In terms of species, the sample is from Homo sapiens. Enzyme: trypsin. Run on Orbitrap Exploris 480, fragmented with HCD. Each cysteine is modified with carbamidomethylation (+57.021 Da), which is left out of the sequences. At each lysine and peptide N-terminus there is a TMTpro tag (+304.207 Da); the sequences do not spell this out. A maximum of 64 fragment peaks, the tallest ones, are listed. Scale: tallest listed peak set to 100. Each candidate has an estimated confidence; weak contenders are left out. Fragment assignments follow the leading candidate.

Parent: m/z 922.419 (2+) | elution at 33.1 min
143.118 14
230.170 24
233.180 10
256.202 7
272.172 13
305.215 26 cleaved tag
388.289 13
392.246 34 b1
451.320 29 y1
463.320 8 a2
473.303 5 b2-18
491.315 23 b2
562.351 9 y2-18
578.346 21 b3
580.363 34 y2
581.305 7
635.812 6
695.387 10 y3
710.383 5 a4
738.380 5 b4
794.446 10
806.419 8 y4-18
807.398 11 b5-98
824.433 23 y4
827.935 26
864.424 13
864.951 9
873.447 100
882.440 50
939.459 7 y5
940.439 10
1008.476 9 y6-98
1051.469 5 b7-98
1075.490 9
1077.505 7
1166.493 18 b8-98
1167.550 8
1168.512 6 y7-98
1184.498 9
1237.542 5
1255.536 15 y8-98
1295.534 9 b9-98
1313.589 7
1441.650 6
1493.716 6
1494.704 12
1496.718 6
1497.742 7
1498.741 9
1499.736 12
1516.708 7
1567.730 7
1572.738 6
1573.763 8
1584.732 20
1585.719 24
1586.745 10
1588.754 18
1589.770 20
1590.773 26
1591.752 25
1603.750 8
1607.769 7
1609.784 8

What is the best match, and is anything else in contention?
SVSCS[Phospho]DEDEK (0.99)

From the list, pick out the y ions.
y1, y2, y3, y4 and y5.

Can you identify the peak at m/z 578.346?
m/z 578.346 = b3; the first 3 residues (SVS), charge 1+.

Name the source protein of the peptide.
BRCA2-interacting transcriptional repressor EMSY (EMSY, Q7Z589), residues 191 to 200.